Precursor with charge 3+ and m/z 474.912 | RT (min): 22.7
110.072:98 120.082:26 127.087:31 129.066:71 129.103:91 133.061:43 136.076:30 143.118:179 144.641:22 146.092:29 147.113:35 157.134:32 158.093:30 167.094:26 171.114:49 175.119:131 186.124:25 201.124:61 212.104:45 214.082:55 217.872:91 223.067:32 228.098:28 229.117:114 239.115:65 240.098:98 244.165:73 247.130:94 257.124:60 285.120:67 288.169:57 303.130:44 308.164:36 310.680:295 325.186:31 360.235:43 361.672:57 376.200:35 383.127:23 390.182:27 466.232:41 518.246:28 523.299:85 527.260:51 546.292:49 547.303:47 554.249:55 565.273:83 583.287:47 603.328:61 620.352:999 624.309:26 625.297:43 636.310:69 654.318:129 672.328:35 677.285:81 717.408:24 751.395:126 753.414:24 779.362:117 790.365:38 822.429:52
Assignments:
175.119,y1 +R
360.235,y2 +K[Carbamidomethyl]
523.299,y3 +Y
620.352,y4 +P
310.680,y4++
751.395,y5 +M
376.200,y5++
822.429,y6 +A
527.260,y9++ +GSS
257.124,b2 +QQ
672.328,b7
158.093,y1-NH3
603.328,y4-NH3
239.115,b2-H2O
240.098,b2-NH3
583.287,b6-H2O
654.318,b7-H2O
143.118,internal-IG-CO
171.114,internal-IG
303.130,internal-GSSA
136.076,immonium Y
Proposed peptide: QQIGSSAMPYK[Carbamidomethyl]R
Confidence: strong
Mods: carbamidomethylation on K11; Calculated mass: 1421.7085 Da; Intensity explained: 55%; Cleavages seen: 8 of 11; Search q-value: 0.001; Precursor neutral mass: 1421.714 Da

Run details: The material is from Homo sapiens. Digested with trypsin. Instrument and fragmentation method: Q Exactive, HCD.